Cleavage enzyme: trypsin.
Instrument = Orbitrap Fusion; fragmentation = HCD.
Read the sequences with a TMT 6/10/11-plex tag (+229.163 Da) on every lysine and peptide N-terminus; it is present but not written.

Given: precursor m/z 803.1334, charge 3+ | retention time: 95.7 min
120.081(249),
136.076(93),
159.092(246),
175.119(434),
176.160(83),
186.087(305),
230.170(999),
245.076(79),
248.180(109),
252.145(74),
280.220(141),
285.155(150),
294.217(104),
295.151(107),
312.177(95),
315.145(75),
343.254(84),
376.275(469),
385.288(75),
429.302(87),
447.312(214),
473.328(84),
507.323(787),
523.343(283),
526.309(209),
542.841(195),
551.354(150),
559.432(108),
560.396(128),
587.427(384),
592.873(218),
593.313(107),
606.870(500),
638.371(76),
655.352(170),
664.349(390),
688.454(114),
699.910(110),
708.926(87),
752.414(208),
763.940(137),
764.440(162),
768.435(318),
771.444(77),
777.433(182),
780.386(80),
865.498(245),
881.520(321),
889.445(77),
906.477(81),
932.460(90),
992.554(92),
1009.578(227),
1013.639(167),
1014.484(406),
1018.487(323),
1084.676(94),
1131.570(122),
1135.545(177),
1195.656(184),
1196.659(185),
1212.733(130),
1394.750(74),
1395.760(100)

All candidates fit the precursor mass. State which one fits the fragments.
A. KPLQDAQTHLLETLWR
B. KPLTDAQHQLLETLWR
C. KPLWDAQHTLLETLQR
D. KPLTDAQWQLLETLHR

Option: D; peptide: KPLTDAQWQLLETLHR.

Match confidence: almost certain, 99%
Labelled peaks: {"159.092": "imm(W)", "175.119": "y1+", "230.170": "intact tag", "294.217": "b1++", "295.151": "y2-NH3+", "312.177": "y2+", "315.145": "int(QW)", "507.323": "b5++", "526.309": "y4+", "542.841": "b6++", "559.432": "a1+", "587.427": "b1+", "606.870": "b7++", "655.352": "y5+", "699.910": "b8++", "763.940": "b9++", "764.440": "b9++ isotope", "768.435": "y6+", "881.520": "y7+", "992.554": "y8-NH3+", "1009.578": "y8+", "1013.639": "b5+", "1084.676": "b6+", "1195.656": "y9+", "1196.659": "y9+ isotope", "1212.733": "b7+", "1394.750": "y11+", "1395.760": "y11+ isotope"}